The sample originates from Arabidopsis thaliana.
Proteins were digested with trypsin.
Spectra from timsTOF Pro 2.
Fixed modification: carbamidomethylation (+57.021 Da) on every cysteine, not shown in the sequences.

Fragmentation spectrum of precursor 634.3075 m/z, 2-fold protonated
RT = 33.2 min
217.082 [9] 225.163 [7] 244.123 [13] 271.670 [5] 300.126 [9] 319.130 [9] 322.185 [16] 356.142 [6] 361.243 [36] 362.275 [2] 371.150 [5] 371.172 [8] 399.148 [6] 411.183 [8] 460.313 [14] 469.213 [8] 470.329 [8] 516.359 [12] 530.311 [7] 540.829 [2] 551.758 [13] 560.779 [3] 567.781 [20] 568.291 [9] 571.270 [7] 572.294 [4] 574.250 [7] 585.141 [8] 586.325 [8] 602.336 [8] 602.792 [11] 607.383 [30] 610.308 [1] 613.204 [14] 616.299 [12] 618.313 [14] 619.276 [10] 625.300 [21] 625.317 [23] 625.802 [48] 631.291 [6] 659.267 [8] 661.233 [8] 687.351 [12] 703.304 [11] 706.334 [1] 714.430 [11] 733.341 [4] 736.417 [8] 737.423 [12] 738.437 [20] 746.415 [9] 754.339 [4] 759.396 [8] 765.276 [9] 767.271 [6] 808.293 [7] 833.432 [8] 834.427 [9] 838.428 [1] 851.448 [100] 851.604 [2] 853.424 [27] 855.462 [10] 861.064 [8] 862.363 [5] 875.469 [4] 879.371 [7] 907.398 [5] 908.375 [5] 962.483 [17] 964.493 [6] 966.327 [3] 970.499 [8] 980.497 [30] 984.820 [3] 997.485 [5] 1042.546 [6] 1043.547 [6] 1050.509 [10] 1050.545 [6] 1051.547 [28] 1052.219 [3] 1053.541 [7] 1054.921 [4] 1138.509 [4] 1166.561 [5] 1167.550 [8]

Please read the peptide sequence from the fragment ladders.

The precursor is at m/z 634.3075, its charge is 2+, and its neutral mass is 1266.600 Da.

The y ions, taken from the C-terminus, build up from water plus a proton (19.018):
y ion 361.243: +342.225 = a stretch that the mass alone does not identify
y ion 460.313: +99.070 = V
y ion 607.383: +147.070 = F
y ion 736.417: +129.034 = E
y ion 851.448: +115.031 = a gap consistent with D
y ion 980.497: +129.049 = E
y ion 1051.547: +71.050 = A
y ion 1166.561: +115.014 = a gap consistent with D
From the final y ion to the full peptide (MH+): 101.05 = T

The b ladder begins at 1.007 (a proton) and is read from the N-terminus:
b2 217.082: +216.075 = possibly D + T, or E + S
b ion 661.233: +444.151 = a stretch that the mass alone does not identify
b ion 808.293: +147.060 = F

These steps get as far as T<115.014>AE<115.031>EFV<342.225>, leaving the gaps open.

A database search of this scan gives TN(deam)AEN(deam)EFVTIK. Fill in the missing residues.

- N(deam): calculated 115.027, observed 115.014
- N(deam): calculated 115.027, observed 115.031
- TIK: calculated 342.227, observed 342.225
Calculated mass 1266.598 Da; observed 1266.600 Da.

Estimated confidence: 99%
Assignments:
| m/z | ion |
|---|---|
| 851.45 | y_7 |
| 625.80 | p-NH3^2 |
| 361.24 | y_3 |
| 980.50 | y_8 |
| 607.38 | y_5 |
| 1051.55 | y_9 |
| 625.30 | p-H2O^2 |
| 962.48 | y_8-H2O |
| 460.31 | y_4 |
| 834.43 | y_7-NH3 |
| 217.08 | b_2 |
| 661.23 | b_6 |
| 736.42 | y_6 |
| 833.43 | y_7-H2O |
| 808.29 | b_7 |
| 399.15 | b_4-H2O |
| 1166.56 | y_10 |